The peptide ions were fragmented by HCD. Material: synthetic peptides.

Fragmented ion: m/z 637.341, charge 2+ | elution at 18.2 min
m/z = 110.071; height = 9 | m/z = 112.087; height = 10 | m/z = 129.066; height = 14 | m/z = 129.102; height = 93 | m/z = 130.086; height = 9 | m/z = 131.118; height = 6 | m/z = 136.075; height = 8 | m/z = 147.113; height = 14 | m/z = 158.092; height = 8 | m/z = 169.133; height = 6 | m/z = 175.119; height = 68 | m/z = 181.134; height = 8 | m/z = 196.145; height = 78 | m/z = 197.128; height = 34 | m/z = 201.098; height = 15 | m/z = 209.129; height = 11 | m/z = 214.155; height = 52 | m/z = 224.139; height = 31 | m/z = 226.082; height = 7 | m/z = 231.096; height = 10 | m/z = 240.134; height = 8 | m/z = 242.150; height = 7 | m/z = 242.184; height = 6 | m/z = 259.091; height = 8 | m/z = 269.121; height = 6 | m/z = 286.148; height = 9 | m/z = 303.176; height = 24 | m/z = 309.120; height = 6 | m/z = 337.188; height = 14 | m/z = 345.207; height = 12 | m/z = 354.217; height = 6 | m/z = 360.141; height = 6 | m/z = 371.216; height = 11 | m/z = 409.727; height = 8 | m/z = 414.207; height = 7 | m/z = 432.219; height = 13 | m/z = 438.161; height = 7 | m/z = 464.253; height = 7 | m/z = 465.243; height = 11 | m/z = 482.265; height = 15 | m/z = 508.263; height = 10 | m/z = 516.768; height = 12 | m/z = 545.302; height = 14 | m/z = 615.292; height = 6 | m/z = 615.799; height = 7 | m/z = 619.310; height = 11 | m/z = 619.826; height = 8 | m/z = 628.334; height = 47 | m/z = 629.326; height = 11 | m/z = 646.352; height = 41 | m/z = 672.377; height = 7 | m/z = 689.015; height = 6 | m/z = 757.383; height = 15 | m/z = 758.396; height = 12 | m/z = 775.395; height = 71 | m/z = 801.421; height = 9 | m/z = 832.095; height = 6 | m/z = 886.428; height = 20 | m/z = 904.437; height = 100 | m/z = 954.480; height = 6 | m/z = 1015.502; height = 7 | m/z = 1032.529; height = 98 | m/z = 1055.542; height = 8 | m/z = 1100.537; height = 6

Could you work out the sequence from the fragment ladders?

Precursor at m/z 637.341 and 2+, hence neutral mass 1272.667 Da.

From the C-terminus, the y series, with water plus one proton (19.018) as its origin:
y1 175.119: +156.101 = R
y2 303.176: +128.057 = Q
y3 432.219: +129.043 = E
y4 545.302: +113.083 = L/I
y5 646.352: +101.050 = T
y6 775.395: +129.043 = E
y7 904.437: +129.042 = E
y8 1032.529: +128.092 = K
Last y -> MH+ (whole peptide): 241.15 = a gap consistent with L/I + Q

Reading from the N-terminal end, the b series starts at a proton (1.007):
b2 242.150: +241.143 = a gap consistent with L/I + Q
b 628.334: +386.184 = an unread stretch

So far the sequence reads <gap 241.143>KEETLEQR, with masses in place of the unread parts. L is written for L/I.

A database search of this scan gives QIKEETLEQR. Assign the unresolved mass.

QI weighs 241.143, for the gap of 241.143.
The whole peptide comes to 1272.667 Da, against 1272.667 measured.

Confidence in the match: very high
Fragment assignments: y1 = 175.119; y2 = 303.176; y3 = 432.219; y4 = 545.302; y5 = 646.352; y6 = 775.395; y7 = 904.437; y8 = 1032.529; y8++ = 516.768; b2 = 242.150; b5 = 628.334; y1-NH3 = 158.092; y2-NH3 = 286.148; y3-H2O = 414.207; y5-NH3 = 629.326; y6-H2O = 757.383; y7-H2O = 886.428; y8-NH3 = 1015.502; b2-H2O = 224.139; b4-NH3 = 482.265; b8-NH3 = 954.480; a2 = 214.155; internal ET = 231.096; internal EE = 259.091; internal EET = 360.141; R-NH3 immonium = 112.087